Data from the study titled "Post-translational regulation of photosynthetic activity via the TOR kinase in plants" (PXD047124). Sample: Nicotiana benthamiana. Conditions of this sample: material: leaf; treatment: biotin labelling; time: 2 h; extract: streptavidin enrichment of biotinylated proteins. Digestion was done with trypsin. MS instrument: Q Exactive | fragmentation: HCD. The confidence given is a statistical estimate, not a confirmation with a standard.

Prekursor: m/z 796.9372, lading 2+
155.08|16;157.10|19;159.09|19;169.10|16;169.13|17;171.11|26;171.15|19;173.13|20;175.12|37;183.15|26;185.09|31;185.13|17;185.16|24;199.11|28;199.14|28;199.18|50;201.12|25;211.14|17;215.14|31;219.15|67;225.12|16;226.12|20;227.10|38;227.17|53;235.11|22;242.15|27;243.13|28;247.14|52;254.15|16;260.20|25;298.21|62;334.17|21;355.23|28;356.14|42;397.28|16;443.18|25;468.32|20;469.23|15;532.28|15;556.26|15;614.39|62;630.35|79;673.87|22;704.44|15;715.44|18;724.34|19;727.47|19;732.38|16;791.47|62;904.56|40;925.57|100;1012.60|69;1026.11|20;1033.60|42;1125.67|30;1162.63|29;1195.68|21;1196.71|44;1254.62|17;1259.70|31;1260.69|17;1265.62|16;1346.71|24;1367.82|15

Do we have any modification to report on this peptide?
Yes, modified as follows: oxidation on M10.

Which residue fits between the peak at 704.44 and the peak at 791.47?
The gap amounts to 87.03; the matching residue is serine (S) at residue mass 87.03.

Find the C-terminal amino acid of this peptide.
Residue: lysine (K).

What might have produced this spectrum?
VFSPEEISAM(ox)ILIK [0.99]

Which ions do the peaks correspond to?
219.15 -> a(2)+, 247.14 -> b(2)+, 260.20 -> y(2)+, 334.17 -> b(3)+, 356.14 -> internal PEE, 443.18 -> internal SPEE, 469.23 -> internal PEEI, 556.26 -> internal PEEIS, 630.35 -> y(11)++, 673.87 -> y(12)++, 704.44 -> y(6)+, 727.47 -> y(7)-CH4SO+, 791.47 -> y(7)+, 904.56 -> y(8)+, 1033.60 -> y(9)+, 1162.63 -> y(10)+, 1259.70 -> y(11)+, 1346.71 -> y(12)+

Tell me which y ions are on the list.
y2, y6, y7, y8, y9, y10, y11 and y12.

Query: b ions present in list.
b2 and b3.

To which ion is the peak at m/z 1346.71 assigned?
The annotation at m/z 1346.71 is y(12)+, which stands for the last 12 residues (SPEEISAMILIK), charge 1+.

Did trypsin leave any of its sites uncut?
Zero missed sites.